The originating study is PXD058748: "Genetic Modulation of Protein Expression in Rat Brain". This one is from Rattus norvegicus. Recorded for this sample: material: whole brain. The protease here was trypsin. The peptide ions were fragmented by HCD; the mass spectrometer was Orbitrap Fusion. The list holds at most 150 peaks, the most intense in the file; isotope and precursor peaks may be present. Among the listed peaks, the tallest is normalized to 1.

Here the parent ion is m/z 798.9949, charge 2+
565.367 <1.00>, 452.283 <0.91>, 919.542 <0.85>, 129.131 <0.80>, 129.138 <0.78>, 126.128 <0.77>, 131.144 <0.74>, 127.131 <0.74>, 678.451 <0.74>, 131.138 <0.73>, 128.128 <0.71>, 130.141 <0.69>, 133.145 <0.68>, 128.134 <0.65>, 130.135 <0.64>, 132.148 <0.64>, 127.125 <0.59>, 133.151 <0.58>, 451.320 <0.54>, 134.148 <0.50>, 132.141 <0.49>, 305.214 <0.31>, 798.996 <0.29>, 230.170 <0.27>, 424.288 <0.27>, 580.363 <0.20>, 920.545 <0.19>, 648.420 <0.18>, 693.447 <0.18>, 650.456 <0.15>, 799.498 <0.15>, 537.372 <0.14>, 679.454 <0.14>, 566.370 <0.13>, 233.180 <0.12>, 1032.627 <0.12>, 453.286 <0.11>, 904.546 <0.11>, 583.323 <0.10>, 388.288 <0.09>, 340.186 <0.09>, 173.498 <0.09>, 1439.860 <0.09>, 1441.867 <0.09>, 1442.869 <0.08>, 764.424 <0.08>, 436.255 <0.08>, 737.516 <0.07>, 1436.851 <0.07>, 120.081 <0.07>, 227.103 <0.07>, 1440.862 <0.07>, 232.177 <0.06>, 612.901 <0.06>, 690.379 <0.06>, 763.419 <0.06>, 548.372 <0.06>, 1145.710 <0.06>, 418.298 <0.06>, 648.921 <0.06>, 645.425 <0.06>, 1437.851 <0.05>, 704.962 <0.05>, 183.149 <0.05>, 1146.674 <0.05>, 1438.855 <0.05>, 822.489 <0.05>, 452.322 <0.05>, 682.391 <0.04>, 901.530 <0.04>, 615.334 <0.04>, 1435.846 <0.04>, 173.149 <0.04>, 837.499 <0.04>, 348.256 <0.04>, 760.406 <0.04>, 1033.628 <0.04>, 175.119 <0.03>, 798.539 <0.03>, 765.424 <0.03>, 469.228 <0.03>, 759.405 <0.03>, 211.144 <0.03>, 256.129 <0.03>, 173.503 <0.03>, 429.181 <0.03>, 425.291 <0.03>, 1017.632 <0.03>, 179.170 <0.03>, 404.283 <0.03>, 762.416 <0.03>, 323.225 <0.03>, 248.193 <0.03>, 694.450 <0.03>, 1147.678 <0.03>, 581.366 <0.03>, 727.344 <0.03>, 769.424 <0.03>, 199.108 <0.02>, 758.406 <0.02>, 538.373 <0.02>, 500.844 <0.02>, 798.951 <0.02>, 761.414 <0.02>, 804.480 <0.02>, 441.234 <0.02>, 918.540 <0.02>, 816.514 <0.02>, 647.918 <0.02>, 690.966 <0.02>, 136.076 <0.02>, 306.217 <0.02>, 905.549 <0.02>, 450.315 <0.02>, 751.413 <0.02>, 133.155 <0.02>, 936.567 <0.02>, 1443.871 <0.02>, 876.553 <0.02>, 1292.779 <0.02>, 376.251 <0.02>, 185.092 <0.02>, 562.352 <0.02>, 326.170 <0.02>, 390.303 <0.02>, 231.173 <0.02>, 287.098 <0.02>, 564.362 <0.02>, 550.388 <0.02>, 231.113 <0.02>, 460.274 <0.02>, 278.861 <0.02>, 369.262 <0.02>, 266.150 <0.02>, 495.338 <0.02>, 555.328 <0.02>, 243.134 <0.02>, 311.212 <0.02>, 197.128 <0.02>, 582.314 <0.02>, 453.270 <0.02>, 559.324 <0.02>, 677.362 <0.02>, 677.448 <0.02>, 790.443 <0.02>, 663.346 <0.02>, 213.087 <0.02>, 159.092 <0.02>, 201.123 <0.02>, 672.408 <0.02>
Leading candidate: [TMTpro]-FLLPELEK[TMTpro]
Estimated confidence: confident, 99%
Chemical formula: C64[13C]14H127N11[15N]4O19; Monoisotopic mass: 1595.9784 Da; Explained intensity: 84%; Bonds covered: 7 of 7
Peak identities:
451.320 y(1)
580.363 y(2)
693.447 y(3)
822.489 y(4)
919.542 y(5)
460.274 y(5)++
1032.627 y(6)
1145.710 y(7)
452.283 b(1)
565.367 b(2)
678.451 b(3)
904.546 b(5)
1017.632 b(6)
1146.674 b(7)
562.352 y(2)-H2O
804.480 y(4)-H2O
901.530 y(5)-H2O
424.288 a(1)
537.372 a(2)
650.456 a(3)
876.553 a(5)
798.996 p++
183.149 int(LP-CO)
199.108 int(PE-CO)
211.144 int(LP)
227.103 int(PE)
243.134 int(EL)
340.186 int(LPE)
453.270 int(LLPE)
469.228 int(PELE)
120.081 Imm-F
305.214 tag ion
126.128 reporter
127.125 reporter
127.131 reporter
128.128 reporter
128.134 reporter
129.131 reporter
129.138 reporter
130.135 reporter
130.141 reporter
131.138 reporter
131.144 reporter
132.141 reporter
132.148 reporter
133.145 reporter
133.151 reporter
133.155 reporter
134.148 reporter
306.217 tag ion M+1
425.291 a(1) M+1
452.322 y(1) M+1
453.286 b(1) M+1
538.373 a(2) M+1
566.370 b(2) M+1
581.366 y(2) M+1
679.454 b(3) M+1
694.450 y(3) M+1
799.498 p++ M+1
905.549 b(5) M+1
920.545 y(5) M+1
1033.628 y(6) M+1
1147.678 b(7) M+1